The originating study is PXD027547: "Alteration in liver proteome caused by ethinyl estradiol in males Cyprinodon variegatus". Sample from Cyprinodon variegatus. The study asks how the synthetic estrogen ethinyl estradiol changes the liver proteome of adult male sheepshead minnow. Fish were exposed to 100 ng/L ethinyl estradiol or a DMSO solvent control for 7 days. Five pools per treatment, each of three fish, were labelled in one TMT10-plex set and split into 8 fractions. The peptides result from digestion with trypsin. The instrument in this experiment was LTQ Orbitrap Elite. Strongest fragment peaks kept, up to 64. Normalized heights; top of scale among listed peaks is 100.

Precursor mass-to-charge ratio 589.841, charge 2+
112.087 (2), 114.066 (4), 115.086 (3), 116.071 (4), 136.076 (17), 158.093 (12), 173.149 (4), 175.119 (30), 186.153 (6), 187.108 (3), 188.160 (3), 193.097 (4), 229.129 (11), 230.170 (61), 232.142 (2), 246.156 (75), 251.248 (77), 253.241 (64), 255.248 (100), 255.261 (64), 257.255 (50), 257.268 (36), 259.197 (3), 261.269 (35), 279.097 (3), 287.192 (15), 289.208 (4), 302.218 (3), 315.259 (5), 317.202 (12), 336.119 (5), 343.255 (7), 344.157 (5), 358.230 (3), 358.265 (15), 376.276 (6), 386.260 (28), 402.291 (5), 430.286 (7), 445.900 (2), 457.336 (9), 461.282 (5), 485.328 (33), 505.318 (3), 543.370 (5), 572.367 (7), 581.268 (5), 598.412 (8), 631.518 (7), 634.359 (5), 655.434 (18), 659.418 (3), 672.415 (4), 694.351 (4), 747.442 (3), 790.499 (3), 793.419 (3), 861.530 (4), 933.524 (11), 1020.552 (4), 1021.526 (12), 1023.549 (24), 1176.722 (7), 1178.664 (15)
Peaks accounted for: 112.087 (Imm-R-NH3) | 136.076 (Imm-Y) | 158.093 (y1-NH3) | 175.119 (y1) | 229.129 (y2-NH3) | 230.170 (cleaved tag) | 246.156 (y2) | 259.197 (a1) | 287.192 (b1) | 336.119 (internal-GYD) | 344.157 (y3-NH3) | 358.265 (a2) | 386.260 (b2) | 457.336 (a3) | 485.328 (b3) | 581.268 (y5) | 598.412 (b4) | 655.434 (b5) | 694.351 (y6) | 793.419 (y7) | 933.524 (b7)
Possible identities:
- [TMT6plex]-GVVIGYDAR (firm, 99%)
PTMs: a TMT 6/10/11-plex tag on the N-terminus
Formula: C50[13C]4H88N13[15N]O15
Calculated monoisotopic mass: 1177.6658 Da
Share of listed intensity explained: 37%
Protein: Phosphoglucomutase 2 (A0A3Q2G2J3)
Residues: 98-106
Observed mass: 1177.667 Da
Order not shown by the fragments: Y6-D7